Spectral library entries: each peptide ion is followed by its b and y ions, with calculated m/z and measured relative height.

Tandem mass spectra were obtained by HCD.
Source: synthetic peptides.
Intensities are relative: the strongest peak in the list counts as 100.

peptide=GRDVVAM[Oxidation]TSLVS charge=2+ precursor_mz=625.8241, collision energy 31
106.050 2 y1
205.118 38 y2
299.669 4 b6 2+
373.187 28 b7 2+
423.711 9 b8 2+
428.225 4 b4
467.227 12 b9 2+
523.769 10 b10 2+
527.294 21 b5
598.331 21 b6
745.366 17 b7
846.414 10 b8
933.446 49 b9
1046.530 100 b10

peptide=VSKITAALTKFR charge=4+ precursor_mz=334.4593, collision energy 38
175.119 64 y1
187.108 1 b2
225.645 2 y3 2+
276.169 11 y4 2+
322.187 56 y2
332.711 10 y5 2+
368.229 12 y6 2+
403.748 9 y7 2+
450.282 47 y3
454.272 6 y8 2+
551.330 100 y4
664.414 37 y5
735.451 38 y6
806.488 30 y7
907.536 20 y8

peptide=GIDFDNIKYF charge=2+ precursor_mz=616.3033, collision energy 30
166.086 62 y1
171.113 100 b2
286.140 89 b3
329.150 65 y2
433.208 4 b4
457.245 99 y3
473.737 3 y7 2+
548.235 7 b5
570.329 16 y4
662.278 9 b6
684.372 16 y5
775.362 20 b7
799.398 38 y6
903.457 4 b8
946.467 27 y7
1061.494 63 y8
1066.520 15 b9

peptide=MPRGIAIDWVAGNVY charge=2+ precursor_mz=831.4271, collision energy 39
182.081 8 y1
281.150 5 y2
385.202 4 b3
427.731 8 b8 2+
442.223 2 b4
520.771 8 b9 2+
555.307 4 b5
570.305 2 b10 2+
626.344 12 b6
739.428 10 b7
854.455 100 b8
1040.535 30 b9
1139.603 8 b10
1210.640 3 b11
1267.662 4 b12
1381.704 5 b13